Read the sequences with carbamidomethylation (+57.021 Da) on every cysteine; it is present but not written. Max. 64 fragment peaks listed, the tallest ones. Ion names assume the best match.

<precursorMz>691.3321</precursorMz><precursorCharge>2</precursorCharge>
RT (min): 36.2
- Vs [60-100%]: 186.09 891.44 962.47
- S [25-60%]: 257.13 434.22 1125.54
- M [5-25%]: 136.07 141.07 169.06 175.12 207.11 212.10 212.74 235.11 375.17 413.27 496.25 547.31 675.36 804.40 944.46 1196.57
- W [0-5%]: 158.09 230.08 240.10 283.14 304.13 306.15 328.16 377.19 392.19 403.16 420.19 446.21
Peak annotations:
175.12 y1
377.19 y3
434.22 y4
547.31 y5
675.36 y6
804.40 y7
891.44 y8
962.47 y9
1125.54 y10
1196.57 y11
186.09 b2
257.13 b3
420.19 b4
944.46 y9-H2O
169.06 b2-NH3
240.10 b3-NH3
403.16 b4-NH3
158.09 a2
392.19 a4
207.11 int(AY-CO)
235.11 int(AY)
136.07 Imm-Y
Peptide candidates:
1. ANAYASEQIGAMR, confident
Mods: none; Chemical formula: C57H92N18O20S; Monoisotopic mass: 1380.6456 Da; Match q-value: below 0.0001; Organism: Brucella abortus

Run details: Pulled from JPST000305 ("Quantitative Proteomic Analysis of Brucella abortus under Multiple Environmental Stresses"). The sample under study is from Brucella abortus. For digestion, trypsin was used. Instrument for these spectra: Q Exactive.